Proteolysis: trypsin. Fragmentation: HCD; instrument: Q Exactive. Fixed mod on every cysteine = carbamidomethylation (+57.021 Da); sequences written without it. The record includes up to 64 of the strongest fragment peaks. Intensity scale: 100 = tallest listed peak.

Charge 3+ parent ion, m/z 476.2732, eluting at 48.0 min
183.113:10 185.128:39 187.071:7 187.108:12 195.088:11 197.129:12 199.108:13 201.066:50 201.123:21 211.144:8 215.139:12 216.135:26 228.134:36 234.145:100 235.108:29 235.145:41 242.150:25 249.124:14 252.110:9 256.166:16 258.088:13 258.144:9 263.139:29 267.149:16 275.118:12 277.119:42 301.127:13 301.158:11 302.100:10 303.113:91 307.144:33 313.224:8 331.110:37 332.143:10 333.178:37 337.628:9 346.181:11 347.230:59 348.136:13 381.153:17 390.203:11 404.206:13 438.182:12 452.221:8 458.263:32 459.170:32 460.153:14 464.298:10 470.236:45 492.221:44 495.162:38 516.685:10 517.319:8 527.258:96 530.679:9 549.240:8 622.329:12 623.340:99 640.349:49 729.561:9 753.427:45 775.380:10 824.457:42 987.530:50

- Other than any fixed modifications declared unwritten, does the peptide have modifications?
  No, none.

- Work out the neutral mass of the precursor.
  By the relation M = (m/z − 1.00728) × 3, M is 1425.798 Da.

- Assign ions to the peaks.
  333.178 y3
470.236 y4
527.258 y5
640.349 y6
753.427 y7
824.457 y8
987.530 y9
185.128 b2
242.150 b3
258.144 y2-H2O
452.221 y4-H2O
622.329 y6-H2O
228.134 int(AGV)
252.110 int(GHG)
256.166 int(GVV)
381.153 int(GHGE)

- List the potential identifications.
  LAGVVYALIGHGEK
Confidence: firm
Competing matches: n/a

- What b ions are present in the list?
  b2 and b3.

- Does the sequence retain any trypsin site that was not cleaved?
  The peptide contains none.

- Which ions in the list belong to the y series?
  y3, y4, y5, y6, y7, y8 and y9.